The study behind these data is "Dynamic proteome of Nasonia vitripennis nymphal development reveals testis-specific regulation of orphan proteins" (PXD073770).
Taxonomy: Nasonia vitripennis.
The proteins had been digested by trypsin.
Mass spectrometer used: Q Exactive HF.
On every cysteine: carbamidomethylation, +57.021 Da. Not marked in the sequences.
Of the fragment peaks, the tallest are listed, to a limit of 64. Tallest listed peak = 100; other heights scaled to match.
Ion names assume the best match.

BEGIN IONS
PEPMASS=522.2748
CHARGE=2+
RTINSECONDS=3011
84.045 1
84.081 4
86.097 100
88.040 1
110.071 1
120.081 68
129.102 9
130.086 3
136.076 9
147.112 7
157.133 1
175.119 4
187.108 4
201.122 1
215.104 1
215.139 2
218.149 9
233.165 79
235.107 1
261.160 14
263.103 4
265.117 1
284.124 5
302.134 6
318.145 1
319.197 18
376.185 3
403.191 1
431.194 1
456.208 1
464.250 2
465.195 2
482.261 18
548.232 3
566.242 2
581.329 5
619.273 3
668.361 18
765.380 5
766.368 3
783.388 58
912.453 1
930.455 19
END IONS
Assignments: imm. L/I = 86.097; a2 = 233.165; imm. F = 120.081; y7 = 783.388; y8 = 930.455; y6 = 668.361; y4 = 482.261; y3 = 319.197; b2 = 261.160; y1-18 = 129.102; imm. Y = 136.076; y2 = 218.149; y1 = 147.112; int DSV = 302.134; int DSV-18 = 284.124; y5 = 581.329; y7-18 = 765.380; imm. K-17 = 84.081; int SV = 187.108; int FD = 263.103; y7-17 = 766.368; b3 = 376.185; y1-17 = 130.086; int DSVY = 465.195; y4-18 = 464.250; imm. D = 88.040; int FD-28 = 235.107; y2-17 = 201.122; int YT = 265.117; y8-18 = 912.453
Sequences that fit:
1. LFDSVYTAK - confident, 99%
Modified residues: none | Formula: C49H74N10O15 | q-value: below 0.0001 | From protein: Apolipophorins (100120378, A0A7M7G5E8) | Residues the ladder does not order: none